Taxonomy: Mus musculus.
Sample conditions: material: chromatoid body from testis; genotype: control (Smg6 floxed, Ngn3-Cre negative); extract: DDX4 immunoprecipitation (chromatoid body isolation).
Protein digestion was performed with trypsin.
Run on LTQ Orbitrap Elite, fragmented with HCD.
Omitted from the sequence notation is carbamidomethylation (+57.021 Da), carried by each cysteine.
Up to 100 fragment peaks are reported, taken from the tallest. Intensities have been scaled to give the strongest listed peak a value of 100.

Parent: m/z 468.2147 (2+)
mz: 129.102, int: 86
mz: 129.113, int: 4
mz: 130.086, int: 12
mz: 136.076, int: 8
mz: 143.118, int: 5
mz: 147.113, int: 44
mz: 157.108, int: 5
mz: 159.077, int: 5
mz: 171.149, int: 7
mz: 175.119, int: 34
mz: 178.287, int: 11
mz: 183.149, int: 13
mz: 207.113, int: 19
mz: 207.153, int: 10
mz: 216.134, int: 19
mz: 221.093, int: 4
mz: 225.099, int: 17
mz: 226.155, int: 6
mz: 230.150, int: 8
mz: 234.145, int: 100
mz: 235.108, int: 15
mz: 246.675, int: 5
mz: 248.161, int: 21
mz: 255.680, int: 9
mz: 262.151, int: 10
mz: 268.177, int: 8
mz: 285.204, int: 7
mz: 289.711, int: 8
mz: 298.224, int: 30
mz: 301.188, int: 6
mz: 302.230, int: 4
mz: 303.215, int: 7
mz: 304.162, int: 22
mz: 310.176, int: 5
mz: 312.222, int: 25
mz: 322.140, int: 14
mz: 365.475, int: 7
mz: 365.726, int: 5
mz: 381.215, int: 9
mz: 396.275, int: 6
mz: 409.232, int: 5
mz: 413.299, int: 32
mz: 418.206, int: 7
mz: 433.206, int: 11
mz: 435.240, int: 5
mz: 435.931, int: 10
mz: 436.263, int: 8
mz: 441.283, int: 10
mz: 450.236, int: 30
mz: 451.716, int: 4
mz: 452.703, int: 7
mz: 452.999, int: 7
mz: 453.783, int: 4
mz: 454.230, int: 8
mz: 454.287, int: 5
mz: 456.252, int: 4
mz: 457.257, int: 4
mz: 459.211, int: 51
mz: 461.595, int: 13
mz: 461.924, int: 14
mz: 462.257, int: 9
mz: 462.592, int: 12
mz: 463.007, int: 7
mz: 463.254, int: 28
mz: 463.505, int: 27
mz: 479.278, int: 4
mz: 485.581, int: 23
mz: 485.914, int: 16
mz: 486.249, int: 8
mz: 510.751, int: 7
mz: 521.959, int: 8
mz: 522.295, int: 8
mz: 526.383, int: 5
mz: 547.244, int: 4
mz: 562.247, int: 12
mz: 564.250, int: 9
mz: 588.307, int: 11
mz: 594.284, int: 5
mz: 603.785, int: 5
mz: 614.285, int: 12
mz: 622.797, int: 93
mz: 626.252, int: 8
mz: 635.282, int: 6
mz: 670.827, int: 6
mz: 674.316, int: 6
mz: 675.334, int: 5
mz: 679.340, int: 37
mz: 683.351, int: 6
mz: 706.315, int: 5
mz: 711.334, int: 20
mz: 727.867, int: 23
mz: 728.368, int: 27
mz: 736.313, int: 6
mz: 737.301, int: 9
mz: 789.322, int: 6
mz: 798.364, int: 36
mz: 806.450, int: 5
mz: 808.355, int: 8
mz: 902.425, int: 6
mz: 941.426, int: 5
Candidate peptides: {"HSGAESGYK": "almost certain, 99%"}
Modifications: none | Molecular formula: C39H58N12O15 | Theoretical neutral mass: 934.4145 Da | Intensity explained: 21% | Bonds covered: 5 of 8 | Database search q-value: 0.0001 | Protein: Cell growth-regulating nucleolar protein (Lyar, Q08288) | Residues: 284-292 | Observed mass: 934.415 Da
Fragment ions: 129.10 (y1-H2O) | 130.09 (y1-NH3) | 136.08 (imm(Y)) | 147.11 (y1) | 225.10 (b2) | 310.18 (y2) | 454.23 (y4) | 459.21 (p-H2O 2+) | 626.25 (b7) | 711.33 (y7) | 789.32 (b8) | 798.36 (y8)